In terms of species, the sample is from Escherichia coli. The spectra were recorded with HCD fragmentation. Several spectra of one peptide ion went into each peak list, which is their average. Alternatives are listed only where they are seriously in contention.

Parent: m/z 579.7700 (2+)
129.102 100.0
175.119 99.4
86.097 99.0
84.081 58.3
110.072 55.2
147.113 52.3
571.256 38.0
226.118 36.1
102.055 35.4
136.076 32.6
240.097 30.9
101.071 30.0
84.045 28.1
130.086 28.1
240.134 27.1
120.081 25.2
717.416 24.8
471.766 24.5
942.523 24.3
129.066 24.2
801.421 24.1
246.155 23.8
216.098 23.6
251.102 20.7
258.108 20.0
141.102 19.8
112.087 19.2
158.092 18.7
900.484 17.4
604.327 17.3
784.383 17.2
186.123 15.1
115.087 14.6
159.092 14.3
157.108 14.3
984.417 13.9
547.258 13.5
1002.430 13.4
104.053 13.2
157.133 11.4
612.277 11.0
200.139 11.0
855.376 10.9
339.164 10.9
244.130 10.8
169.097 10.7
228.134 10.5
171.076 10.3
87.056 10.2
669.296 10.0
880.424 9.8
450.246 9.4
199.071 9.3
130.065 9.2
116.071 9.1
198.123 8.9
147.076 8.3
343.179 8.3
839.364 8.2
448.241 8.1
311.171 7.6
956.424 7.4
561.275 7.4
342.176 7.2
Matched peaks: 84.05 -> imm. E-18 | 102.06 -> imm. E | 112.09 -> imm. R-17 | 136.08 -> imm. Y | 157.11 -> y1-18 | 158.09 -> y1-17 | 159.09 -> imm. W | 175.12 -> y1 | 547.26 -> y4 | 571.26 -> prec-17^2+ | 612.28 -> b4 | 669.30 -> b5 | 839.36 -> y6 | 855.38 -> b6 | 956.42 -> a7 | 984.42 -> b7 | 1002.43 -> y7
Likeliest peptide: RYYEGWER
Estimated probability: 0.99
Lower-ranked matches: none found
PTMs: none; Monoisotopic mass: 1157.5254 Da; Matched intensity: 27%; Order not fixed by the main ion series: Y3-E4